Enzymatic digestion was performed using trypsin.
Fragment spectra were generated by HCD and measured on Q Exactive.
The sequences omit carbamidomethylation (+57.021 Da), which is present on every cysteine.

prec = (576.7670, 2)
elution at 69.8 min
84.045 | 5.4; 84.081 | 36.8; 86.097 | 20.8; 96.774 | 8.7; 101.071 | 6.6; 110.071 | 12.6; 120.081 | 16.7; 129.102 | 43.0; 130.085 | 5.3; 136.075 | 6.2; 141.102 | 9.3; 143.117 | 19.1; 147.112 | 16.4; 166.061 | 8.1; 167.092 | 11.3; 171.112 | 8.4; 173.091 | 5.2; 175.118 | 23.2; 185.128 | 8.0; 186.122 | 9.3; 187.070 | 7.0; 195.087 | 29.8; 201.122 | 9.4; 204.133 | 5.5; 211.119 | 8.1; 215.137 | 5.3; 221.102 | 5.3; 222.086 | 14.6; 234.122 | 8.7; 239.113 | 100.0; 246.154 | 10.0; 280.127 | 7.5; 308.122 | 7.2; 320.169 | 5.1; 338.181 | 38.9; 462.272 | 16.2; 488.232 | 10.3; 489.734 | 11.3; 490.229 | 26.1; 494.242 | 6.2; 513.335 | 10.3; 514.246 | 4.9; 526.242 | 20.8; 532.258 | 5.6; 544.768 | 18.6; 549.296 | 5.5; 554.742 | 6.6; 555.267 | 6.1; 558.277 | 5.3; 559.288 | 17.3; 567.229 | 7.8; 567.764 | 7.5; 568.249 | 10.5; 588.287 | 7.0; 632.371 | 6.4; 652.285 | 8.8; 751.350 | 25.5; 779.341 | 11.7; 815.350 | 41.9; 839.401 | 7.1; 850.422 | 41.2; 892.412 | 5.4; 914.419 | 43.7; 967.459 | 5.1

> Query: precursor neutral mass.
1151.519 Da, calculated as (m/z − 1.00728) × 2.

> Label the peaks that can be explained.
m/z 239.113: b2
m/z 914.419: y7
m/z 815.350: y6
m/z 850.422: y7-CH4SO
m/z 338.181: b3
m/z 751.350: y6-CH4SO
m/z 175.118: y1
m/z 526.242: y8^2
m/z 86.097: imm L/I
m/z 544.768: precursor-CH4SO^2
m/z 110.071: imm H
m/z 568.249: precursor-NH3^2
m/z 652.285: y5
m/z 211.119: a2
m/z 567.764: precursor-H2O^2
m/z 588.287: y5-CH4SO
m/z 136.075: imm Y
m/z 494.242: y8-CH4SO^2
m/z 221.102: b2-H2O
m/z 320.169: b3-H2O

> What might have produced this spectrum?
THVYM(ox)CGLR (secure, 99%)

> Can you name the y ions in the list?
y1, y5, y6, y7 and y8.